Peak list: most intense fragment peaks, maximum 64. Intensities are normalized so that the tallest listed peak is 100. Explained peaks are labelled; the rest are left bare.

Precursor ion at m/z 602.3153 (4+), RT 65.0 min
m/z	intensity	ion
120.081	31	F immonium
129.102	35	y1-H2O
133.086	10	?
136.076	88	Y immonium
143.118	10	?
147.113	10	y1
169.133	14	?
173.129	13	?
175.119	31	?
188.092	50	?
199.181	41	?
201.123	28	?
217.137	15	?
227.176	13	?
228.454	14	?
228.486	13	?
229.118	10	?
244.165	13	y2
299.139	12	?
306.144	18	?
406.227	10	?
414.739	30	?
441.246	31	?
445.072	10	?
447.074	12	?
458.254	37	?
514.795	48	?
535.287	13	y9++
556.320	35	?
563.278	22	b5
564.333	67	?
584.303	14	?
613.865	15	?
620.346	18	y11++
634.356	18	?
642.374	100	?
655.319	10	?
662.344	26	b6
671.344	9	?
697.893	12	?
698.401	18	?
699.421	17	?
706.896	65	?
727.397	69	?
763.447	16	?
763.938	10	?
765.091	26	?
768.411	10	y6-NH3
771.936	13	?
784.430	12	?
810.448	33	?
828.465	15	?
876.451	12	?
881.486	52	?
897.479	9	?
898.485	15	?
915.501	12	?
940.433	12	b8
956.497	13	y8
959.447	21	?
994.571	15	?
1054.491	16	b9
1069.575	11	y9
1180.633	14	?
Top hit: RAMFGVYDNIGILGNFEKHPK
Posterior probability: 90%
Modified residues: none
Monoisotopic mass: 2405.2314 Da
Backbone bonds with an ion: 9 of 20
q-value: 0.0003
Protein match: Large ribosomal subunit protein mL51 (MRPL51, Q4U2R6)

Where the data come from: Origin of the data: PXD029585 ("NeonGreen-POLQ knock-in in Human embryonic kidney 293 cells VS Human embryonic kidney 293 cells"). The sample comes from Homo sapiens. Experimental condition: strain: HEK-293T; material: nuclear extract; extract: mNeonGreen-Trap immunoprecipitation. Proteolytic enzyme: trypsin. Fragmentation was carried out by HCD, with Orbitrap Exploris 480 as the instrument.